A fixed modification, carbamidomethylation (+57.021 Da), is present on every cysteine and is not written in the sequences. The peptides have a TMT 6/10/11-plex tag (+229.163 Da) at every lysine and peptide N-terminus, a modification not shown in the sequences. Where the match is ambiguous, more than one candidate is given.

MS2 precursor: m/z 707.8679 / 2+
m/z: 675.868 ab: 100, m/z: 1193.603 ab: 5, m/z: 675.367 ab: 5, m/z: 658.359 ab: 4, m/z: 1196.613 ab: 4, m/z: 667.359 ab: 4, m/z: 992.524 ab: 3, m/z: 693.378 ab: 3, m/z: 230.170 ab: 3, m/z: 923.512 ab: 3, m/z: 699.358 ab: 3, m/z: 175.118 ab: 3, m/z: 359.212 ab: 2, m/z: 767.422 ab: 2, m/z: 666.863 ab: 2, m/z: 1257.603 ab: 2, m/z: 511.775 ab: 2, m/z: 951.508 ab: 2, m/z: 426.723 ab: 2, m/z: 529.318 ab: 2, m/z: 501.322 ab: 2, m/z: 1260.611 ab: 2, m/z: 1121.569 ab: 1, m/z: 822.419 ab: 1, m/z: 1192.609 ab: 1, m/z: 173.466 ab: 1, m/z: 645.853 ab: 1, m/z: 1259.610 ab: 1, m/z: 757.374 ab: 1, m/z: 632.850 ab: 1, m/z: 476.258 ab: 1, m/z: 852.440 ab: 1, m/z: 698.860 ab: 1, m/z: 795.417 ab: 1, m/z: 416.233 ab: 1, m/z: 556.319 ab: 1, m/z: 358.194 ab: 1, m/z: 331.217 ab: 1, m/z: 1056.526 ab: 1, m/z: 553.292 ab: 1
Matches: {"EGIEHGVAM(ox)AR": 0.99}
Elemental formula: C56[13C]4H100N17[15N]O19S; Bonds covered: 9 of 10; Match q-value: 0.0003; From protein: MICOS complex subunit (CTHT_0053080, G0SDV0); Measured neutral mass: 1413.721 Da
Peak labels:
| m/z | ion |
|---|---|
| 675.868 | parent-64^2 |
| 658.359 | b4 |
| 992.524 | y10-64 |
| 693.378 | y7-64 |
| 230.170 | intact tag |
| 923.512 | a7 |
| 699.358 | parent-17^2 |
| 175.118 | y1 |
| 359.212 | b1 |
| 767.422 | a5 |
| 511.775 | b8^2 |
| 951.508 | b7 |
| 426.723 | b6^2 |
| 529.318 | b3 |
| 501.322 | a3 |
| 822.419 | y8-64 |
| 757.374 | y7 |
| 476.258 | b7^2 |
| 852.440 | b6 |
| 698.860 | parent-18^2 |
| 795.417 | b5 |
| 416.233 | b2 |
| 556.319 | y6-64 |
| 331.217 | a1 |
| 1056.526 | y10 |

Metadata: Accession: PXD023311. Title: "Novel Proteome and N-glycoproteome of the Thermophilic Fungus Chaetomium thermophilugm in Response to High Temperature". Material from Thermochaetoides thermophila was analysed. Sample conditions: strain: CGMCC 3.17990; material: mycelium; medium: CCM medium; time: 3 days growth; temperature: 30, 50 and 55 °C mixed in one TMT set; fraction: 6. Protein cleavage by trypsin. Note that the data were acquired on Q Exactive Plus with HCD fragmentation.